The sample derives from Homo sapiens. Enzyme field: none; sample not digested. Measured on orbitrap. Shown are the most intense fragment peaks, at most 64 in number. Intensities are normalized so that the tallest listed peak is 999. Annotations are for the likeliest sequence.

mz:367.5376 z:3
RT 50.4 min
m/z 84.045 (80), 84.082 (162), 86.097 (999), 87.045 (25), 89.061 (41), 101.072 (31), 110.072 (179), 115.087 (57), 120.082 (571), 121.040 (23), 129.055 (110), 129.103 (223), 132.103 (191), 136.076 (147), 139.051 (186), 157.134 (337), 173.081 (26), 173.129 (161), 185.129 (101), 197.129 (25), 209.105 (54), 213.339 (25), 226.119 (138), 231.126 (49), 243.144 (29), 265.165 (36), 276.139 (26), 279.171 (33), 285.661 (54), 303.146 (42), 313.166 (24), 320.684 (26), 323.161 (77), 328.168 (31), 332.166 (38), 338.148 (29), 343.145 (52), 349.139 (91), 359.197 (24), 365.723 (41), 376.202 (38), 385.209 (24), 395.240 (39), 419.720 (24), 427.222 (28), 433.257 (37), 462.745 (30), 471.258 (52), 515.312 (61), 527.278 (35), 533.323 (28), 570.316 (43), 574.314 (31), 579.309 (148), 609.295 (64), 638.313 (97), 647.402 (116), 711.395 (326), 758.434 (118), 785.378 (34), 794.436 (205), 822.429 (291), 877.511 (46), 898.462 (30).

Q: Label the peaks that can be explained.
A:
mz,ion
84.045,Imm-Q-17
84.082,Imm-K-17
86.097,Imm-L/I
101.072,Imm-Q
110.072,Imm-H
120.082,Imm-F
132.103,y1
157.134,a2
185.129,b2
226.119,internal-PQ
276.139,internal-M(ox)K
279.171,y2
332.166,b3
533.323,b5-64
579.309,b5-18
758.434,b7-64
794.436,a7
822.429,b7

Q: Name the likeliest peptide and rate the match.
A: ALM(ox)KHPQFL, 0.95

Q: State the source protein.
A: Lathosterol oxidase (SC5D, O75845), residues 61 to 69.

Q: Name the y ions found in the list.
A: y1 and y2.